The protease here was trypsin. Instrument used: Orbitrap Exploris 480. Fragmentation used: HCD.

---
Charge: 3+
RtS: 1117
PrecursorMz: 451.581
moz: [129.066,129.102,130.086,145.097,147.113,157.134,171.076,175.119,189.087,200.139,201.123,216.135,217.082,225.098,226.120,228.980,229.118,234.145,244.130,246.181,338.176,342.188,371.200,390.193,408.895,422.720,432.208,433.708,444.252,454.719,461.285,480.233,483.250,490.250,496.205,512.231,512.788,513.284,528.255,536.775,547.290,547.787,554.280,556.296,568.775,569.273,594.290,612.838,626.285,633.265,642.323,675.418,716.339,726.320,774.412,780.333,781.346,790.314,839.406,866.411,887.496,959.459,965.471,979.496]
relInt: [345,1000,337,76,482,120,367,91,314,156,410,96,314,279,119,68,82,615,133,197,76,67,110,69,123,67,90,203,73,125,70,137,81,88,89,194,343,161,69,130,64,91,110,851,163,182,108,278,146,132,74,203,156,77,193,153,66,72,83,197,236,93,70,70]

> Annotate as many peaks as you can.
| m/z | ion |
|---|---|
| 129.066 | b2 |
| 129.102 | y1-H2O |
| 130.086 | y1-NH3 |
| 147.113 | y1 |
| 246.181 | y2 |
| 371.200 | y9+++ |
| 408.895 | y10+++ |
| 444.252 | y7++ |
| 547.290 | y9-H2O++ |
| 547.787 | y9-NH3++ |
| 554.280 | b10++ |
| 556.296 | y9++ |
| 612.838 | y10++ |
| 774.412 | y6 |
| 887.496 | y7 |

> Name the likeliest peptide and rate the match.
  GAISHINREEVK, probability 0.99